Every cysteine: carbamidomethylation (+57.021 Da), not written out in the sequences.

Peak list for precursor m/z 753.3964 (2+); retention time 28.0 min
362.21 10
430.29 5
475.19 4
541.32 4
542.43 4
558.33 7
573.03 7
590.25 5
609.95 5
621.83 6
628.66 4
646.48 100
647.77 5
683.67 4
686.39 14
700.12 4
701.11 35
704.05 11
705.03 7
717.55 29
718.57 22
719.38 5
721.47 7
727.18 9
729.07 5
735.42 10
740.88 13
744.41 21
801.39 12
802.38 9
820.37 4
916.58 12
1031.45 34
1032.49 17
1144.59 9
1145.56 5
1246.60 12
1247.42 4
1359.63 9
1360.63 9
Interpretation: VDFIDDDKQGIIK
Estimated confidence: very high
Modified residues: none
Molecular formula: C67H108N16O23
Calculated monoisotopic mass: 1504.7773 Da
Precursor mass error: +0.6 ppm
Share of listed intensity explained: 63%
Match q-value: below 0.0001
Species: Eubacterium limosum
Neutral mass: 1504.778 Da
Stretches of unproven order: G10-I11
Ion assignments:
362.21: b3
430.29: y4
475.19: b4
541.32: y5-NH3
558.33: y5
573.03: y10^2+
590.25: b5
646.48: y11^2+
686.39: y6
704.05: y12^2+
744.41: prec-H2O^2+
801.39: y7
820.37: b7
916.58: y8
1031.45: y9
1032.49: y9 13C
1144.59: y10
1145.56: y10 13C
1246.60: b11
1247.42: b11 13C
1359.63: b12
1360.63: b12 13C

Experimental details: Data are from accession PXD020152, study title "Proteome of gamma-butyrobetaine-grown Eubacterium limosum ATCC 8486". Material from Eubacterium limosum was analysed. Recorded for this sample: strain: ATCC 8486; genome: CP019962.1; material: cells; treatment: gamma-butyrobetaine as growth substrate; dose: 50 mM; medium: defined anaerobic low salt medium. Enzyme: trypsin. Measured on Orbitrap Fusion. Fragment masses are of low resolution, good to about 0.5 m/z.